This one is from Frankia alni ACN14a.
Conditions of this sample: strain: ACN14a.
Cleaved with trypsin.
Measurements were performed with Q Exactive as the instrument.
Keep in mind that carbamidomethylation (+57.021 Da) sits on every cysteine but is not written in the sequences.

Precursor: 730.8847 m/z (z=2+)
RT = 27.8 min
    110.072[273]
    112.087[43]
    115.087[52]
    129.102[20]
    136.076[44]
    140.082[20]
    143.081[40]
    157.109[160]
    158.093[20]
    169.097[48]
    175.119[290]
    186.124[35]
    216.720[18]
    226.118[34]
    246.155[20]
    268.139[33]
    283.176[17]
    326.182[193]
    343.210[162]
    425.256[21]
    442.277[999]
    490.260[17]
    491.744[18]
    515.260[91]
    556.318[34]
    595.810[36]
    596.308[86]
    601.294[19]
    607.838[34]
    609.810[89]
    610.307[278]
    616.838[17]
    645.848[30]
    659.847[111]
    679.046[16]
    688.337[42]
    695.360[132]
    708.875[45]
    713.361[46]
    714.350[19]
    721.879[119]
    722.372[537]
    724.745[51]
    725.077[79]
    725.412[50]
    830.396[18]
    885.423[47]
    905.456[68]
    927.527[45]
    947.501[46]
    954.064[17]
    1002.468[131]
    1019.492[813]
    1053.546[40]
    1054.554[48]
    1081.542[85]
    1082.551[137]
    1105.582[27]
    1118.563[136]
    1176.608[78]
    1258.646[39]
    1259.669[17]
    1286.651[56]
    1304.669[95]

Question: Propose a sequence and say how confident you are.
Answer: RQATVSFNDVPAR
Confidence: almost certain

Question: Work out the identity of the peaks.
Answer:
mz,ion
175.119,y1
246.155,y2
343.210,y3
442.277,y4
905.456,y8
1105.582,y10
1176.608,y11
1304.669,y12
556.318,b5
1019.492,b9
1118.563,b10
1286.651,b12
157.109,y1-H2O
158.093,y1-NH3
326.182,y3-NH3
425.256,y4-NH3
268.139,b2-NH3
1002.468,b9-NH3
721.879,precursor-H2O(2+)
722.372,precursor-NH3(2+)
169.097,internal-PA
112.087,immonium R-NH3

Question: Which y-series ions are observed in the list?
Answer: y1, y2, y3, y4, y8, y10, y11 and y12.

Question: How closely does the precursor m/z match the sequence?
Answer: Error +1.1 ppm vs. calculated m/z 730.8839.

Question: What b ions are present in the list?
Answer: b5, b9, b10 and b12.

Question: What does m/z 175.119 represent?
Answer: Identity of m/z 175.119: y1 - the last residue (R), charge 1+.